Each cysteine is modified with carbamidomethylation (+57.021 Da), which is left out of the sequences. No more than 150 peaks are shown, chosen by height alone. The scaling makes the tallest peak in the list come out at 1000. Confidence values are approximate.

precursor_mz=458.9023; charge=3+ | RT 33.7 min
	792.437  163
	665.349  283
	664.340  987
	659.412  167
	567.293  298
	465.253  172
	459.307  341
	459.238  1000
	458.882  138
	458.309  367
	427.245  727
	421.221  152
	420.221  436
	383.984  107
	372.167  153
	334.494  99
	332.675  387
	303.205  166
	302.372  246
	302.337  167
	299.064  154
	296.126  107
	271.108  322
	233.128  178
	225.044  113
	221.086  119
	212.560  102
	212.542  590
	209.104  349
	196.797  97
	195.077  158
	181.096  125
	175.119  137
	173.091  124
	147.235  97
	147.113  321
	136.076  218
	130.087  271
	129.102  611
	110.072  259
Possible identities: {"NPYAHKPFGSTR": "99%"}
PTMs: none; Monoisotopic mass: 1373.6840 Da; Intensity explained: 35%; Bond coverage: 6 of 11; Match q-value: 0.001; Protein's organism: Saccharomyces cerevisiae
Matched peaks: 175.119 (y1) | 420.221 (y4) | 567.293 (y5) | 664.340 (y6) | 332.675 (y6^2) | 792.437 (y7) | 465.253 (y8^2) | 195.077 (b2-NH3) | 372.167 (YAH internal) | 110.072 (Imm-H) | 136.076 (Imm-Y) | 421.221 (y4+i) | 665.349 (y6+i)

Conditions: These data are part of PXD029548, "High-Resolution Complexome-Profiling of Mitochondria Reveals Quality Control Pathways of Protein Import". The specimen is from Saccharomyces cerevisiae. The sample: material: isolated mitochondria; extract: digitonin-solubilised protein complexes, blue native gel slice; fraction: gel slice 113. The proteins had been digested by trypsin. The instrument used was Orbitrap Exploris 480.